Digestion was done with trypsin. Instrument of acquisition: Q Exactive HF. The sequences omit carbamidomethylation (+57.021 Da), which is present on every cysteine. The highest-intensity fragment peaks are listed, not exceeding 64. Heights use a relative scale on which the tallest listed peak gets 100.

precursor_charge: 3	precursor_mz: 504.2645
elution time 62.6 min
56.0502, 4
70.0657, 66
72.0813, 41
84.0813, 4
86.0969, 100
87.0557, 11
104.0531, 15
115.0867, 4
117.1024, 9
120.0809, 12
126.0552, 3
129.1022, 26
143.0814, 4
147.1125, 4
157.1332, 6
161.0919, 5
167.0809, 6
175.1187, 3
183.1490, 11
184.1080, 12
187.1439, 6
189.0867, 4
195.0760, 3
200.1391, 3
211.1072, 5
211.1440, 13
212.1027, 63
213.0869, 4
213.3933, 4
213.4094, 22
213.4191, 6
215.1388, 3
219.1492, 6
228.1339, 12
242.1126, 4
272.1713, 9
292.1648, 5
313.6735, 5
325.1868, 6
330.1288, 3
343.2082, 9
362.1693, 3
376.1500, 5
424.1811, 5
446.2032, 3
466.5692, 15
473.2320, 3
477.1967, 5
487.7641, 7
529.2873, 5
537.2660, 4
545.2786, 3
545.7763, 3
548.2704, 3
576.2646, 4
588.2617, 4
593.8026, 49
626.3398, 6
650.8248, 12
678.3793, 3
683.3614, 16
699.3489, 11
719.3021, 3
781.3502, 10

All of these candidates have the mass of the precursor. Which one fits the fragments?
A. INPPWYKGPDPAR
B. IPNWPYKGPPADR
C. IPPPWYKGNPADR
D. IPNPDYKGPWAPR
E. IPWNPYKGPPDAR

Final answer: D, IPNPDYKGPWAPR.

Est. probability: 99%
Explained peaks: 70.07: immonium P, 84.08: immonium K-NH3, 86.10: immonium L/I, 87.06: immonium N, 175.12: y1, 183.15: a2, 184.11: int. PN-CO, 211.14: b2, 212.10: int. PN, 213.09: int. PD, 272.17: y2, 292.16: int. YK, 313.67: y5(2+), 325.19: b3, 343.21: y3, 376.15: int. PDY, 424.18: int. PNPD, 466.57: y12(3+), 487.76: y8(2+), 529.29: y4, 537.27: b5, 545.28: y9(2+), 545.78: y9(2+) 13C, 593.80: y10(2+), 626.34: y5, 650.82: y11(2+), 683.36: y6, 699.35: y12(2+)